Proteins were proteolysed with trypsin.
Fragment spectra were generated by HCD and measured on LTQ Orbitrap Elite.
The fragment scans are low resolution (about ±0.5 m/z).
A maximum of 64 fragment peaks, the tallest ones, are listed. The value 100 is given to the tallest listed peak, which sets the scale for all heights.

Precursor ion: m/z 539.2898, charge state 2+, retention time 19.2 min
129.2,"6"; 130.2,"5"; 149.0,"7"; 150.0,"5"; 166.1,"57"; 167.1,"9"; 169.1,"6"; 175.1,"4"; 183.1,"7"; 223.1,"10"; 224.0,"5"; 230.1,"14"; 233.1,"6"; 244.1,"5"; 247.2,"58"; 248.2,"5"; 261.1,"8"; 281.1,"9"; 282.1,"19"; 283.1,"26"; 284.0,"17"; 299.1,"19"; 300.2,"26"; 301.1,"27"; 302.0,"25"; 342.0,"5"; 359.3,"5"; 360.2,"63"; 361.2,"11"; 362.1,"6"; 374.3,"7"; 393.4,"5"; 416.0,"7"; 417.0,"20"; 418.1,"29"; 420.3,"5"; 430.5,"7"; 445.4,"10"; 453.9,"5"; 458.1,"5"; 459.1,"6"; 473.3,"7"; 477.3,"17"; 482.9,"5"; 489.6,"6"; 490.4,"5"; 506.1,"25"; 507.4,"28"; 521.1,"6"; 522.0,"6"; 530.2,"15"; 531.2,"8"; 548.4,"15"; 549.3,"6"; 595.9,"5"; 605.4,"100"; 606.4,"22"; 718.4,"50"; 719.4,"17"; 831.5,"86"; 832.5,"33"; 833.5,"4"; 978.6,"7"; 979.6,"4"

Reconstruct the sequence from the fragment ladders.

Precursor m/z 539.2898, charge 2+, neutral mass 1076.565 Da.

The y ions, taken from the C-terminus, build up from water plus a proton (19.018):
y1 175.1: +156.1 = R
y? 420.3: +245.2 = a gap that could be M + N
y? 477.3: +57.0 = G
y? 548.4: +71.1 = A
y? 605.4: +57.0 = G
y? 718.4: +113.0 = L/I
y? 831.5: +113.1 = L/I
y? 978.6: +147.1 = tentatively F, or M(+15.99)
How far from the last y ion to MH+? 99.0 = V

Beginning at a proton (1.007), read the b ions from the N-terminus:
b2 247.2: +246.2 = a gap that could be D + M, or F + V, or M(+15.99) + V
b3 360.2: +113.0 = L/I
b4 473.3: +113.1 = L/I

Reading, N- to C-terminus: V(147.1 Da)LLGAG(245.2 Da)R (unresolved stretches are given as masses). Leu and Ile weigh the same, so both are written L.

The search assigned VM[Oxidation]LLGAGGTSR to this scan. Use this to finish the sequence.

147.1: M[Oxidation], 147.035 by calculation
245.2: GTS, 245.101 by calculation
The whole peptide comes to 1076.565 Da, against 1076.565 measured.

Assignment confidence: secure, 99%
Peaks accounted for:
- y1, 175.1
- b2-NH3 or y5-H2O^2, 230.1
- y2-H2O, 244.1
- b2, 247.2
- b3, 360.2
- b3+i, 361.2
- y4, 420.3
- a4, 445.4
- b4, 473.3
- y5, 477.3
- y6, 548.4
- y6+i, 549.3
- y7, 605.4
- y7+i, 606.4
- y8, 718.4
- y8+i, 719.4
- y9, 831.5
- y9+i, 832.5
- y10, 978.6
- y10+i, 979.6